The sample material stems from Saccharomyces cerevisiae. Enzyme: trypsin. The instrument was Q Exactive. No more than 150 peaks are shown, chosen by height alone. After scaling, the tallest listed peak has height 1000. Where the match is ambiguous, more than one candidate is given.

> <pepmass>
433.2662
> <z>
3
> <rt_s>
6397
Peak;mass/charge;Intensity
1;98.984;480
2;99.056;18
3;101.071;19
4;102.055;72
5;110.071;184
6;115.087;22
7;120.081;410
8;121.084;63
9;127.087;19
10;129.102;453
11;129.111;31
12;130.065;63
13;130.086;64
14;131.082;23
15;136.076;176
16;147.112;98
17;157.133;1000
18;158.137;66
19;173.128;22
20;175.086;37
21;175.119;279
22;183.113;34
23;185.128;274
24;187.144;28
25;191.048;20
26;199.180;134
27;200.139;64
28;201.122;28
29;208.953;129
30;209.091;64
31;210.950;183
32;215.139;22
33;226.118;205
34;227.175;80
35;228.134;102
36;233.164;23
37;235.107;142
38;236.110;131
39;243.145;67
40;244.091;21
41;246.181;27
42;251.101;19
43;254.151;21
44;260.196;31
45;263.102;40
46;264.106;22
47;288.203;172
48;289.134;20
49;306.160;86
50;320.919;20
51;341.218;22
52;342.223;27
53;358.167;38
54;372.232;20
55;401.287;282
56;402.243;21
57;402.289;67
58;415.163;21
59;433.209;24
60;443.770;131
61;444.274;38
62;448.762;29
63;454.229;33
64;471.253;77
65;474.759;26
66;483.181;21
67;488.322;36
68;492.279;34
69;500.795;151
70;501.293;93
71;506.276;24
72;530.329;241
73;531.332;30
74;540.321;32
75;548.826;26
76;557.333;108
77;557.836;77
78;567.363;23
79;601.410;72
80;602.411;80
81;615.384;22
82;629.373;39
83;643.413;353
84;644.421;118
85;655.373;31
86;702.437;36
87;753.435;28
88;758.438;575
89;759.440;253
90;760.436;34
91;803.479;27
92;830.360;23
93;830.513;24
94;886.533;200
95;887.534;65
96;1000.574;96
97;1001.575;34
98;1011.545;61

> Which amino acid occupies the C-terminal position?
Arginine, i.e. R.

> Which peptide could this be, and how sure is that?
1. ALLNKDLEIIR - 0.99

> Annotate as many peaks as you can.
102.055 → imm. E
157.133 → a2
158.137 → a2+i
175.119 → y1
185.128 → b2
199.180 → int LL-CO
200.139 → int LN-CO
227.175 → int LL
228.134 → int LN
243.145 → int NK
288.203 → y2
341.218 → int LLN
401.287 → y3
402.289 → y3+i
443.770 → y7²⁺
444.274 → y7²⁺+i
471.253 → int LNKD
492.279 → y8-NH3²⁺
500.795 → y8²⁺
501.293 → y8²⁺+i
530.329 → y4
531.332 → y4+i
548.826 → y9-NH3²⁺
557.333 → y9²⁺
557.836 → y9²⁺+i
643.413 → y5
644.421 → y5+i
655.373 → b6
758.438 → y6
759.440 → y6+i
886.533 → y7
887.534 → y7+i
1000.574 → y8
1001.575 → y8+i

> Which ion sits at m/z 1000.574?
The peak at m/z 1000.574 is assigned to y8, which represents the last 8 residues (NKDLEIIR), charge 1+.

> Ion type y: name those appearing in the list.
y1, y2, y3, y4, y5, y6, y7, y8 and y9.

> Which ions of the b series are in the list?
b2 and b6.

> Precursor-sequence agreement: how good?
The m/z calculates to 433.2661, so the error is +0.2 ppm.